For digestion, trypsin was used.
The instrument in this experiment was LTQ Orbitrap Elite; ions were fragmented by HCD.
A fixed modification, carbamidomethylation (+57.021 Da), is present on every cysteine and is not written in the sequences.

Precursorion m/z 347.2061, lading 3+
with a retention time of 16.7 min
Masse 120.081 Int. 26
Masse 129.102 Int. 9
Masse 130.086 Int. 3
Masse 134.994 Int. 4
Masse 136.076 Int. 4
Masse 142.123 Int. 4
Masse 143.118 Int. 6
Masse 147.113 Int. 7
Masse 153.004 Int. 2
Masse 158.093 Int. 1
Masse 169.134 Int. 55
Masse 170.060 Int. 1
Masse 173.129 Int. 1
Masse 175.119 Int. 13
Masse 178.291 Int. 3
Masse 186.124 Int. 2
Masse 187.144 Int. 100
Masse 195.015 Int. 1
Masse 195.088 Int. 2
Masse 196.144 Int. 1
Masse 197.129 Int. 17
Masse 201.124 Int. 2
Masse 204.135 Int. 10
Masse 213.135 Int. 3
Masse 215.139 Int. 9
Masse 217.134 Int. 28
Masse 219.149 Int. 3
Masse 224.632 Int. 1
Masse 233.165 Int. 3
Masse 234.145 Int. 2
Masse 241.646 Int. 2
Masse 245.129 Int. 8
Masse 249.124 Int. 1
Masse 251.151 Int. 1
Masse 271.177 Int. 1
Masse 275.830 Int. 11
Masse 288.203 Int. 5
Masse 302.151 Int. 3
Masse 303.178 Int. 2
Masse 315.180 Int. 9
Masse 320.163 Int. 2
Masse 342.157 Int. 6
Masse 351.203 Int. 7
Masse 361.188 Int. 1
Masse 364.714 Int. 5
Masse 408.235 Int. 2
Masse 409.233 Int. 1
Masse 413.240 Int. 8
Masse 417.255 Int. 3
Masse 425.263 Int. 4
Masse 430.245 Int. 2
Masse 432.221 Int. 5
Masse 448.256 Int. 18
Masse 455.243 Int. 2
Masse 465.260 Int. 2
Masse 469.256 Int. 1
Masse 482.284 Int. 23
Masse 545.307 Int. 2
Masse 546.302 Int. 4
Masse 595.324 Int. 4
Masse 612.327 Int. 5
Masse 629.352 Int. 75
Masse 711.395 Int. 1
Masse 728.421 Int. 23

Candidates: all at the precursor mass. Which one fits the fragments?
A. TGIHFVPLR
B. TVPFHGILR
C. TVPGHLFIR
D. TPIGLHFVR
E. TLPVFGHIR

Choice E (TLPVFGHIR). Tally of matched b and y ions: 2 for A, 4 for B, 4 for C, 3 for D and 12 for E.

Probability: 0.99
Peak labels:
- 120.081: imm F
- 158.093: y1-17
- 175.119: y1
- 187.144: a2
- 195.088: internal GH
- 197.129: b2-18
- 213.135: y3(2+)
- 215.139: b2
- 241.646: y4(2+)
- 251.151: internal HI
- 271.177: y2-17
- 275.830: y7(3+)
- 288.203: y2
- 315.180: y5(2+)
- 342.157: internal FGH
- 364.714: y6(2+)
- 408.235: y3-17
- 413.240: y7(2+)
- 425.263: y3
- 455.243: internal FGHI
- 465.260: y4-17
- 482.284: y4
- 612.327: y5-17
- 629.352: y5
- 711.395: y6-17
- 728.421: y6